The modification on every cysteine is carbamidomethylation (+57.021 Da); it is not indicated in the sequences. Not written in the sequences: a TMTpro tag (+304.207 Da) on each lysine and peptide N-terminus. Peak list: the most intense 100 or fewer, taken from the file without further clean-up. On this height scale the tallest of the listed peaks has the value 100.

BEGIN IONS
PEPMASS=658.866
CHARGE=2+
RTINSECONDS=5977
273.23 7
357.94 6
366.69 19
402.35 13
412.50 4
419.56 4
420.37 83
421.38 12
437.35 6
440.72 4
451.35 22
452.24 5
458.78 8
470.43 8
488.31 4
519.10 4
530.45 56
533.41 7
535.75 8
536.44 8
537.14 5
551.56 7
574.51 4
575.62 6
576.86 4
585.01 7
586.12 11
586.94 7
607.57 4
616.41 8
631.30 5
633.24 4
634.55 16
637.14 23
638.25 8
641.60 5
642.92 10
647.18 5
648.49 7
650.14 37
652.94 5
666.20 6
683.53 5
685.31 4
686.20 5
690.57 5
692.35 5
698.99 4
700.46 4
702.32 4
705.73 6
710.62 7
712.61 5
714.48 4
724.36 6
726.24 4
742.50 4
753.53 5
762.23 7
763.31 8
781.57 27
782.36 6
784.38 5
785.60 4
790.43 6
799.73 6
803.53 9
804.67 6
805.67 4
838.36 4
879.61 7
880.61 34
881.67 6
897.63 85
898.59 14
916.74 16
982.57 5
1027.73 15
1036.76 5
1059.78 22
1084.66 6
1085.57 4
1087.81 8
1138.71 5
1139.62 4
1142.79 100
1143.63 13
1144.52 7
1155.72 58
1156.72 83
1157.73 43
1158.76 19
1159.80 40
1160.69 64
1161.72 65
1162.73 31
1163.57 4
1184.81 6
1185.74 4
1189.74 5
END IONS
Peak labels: 437.35 [y3] | 536.44 [y4] | 683.53 [y5] | 897.63 [y7] | 420.37 [b1] | 533.41 [b2] | 634.55 [b3] | 781.57 [b4] | 880.61 [b5] | 1027.73 [b6] | 1142.79 [b7] | 273.23 [y2-NH3] | 879.61 [y7-H2O] | 616.41 [b3-H2O] | 753.53 [a4] | 650.14 [precursor-H2O 2+] | 421.38 [b1 13C] | 881.67 [b5 13C] | 898.59 [y7 13C] | 1143.63 [b7 13C]
First choice: DLTFVFDR
Estimated probability: 99%
Modifications: only the fixed ones
Bonds covered: 7 of 7
Protein match: Kinesin-like protein KIF18B (KIF18B, Q86Y91)
Organism: Homo sapiens
Stretches of unproven order: none

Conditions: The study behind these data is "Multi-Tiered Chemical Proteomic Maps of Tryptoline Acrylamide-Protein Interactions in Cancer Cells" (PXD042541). Derived from Homo sapiens. Human cancer cells treated with alkynylated stereoprobes; labelled proteins enriched and analysed by multiplexed chemoproteomic LC-MS/MS on Orbitrap Fusion/Eclipse. Sample details: strain: Ramos; material: cells. enzyme=trypsin. Fragmentation technique: CID. The fragment scans are low resolution (about ±0.5 m/z).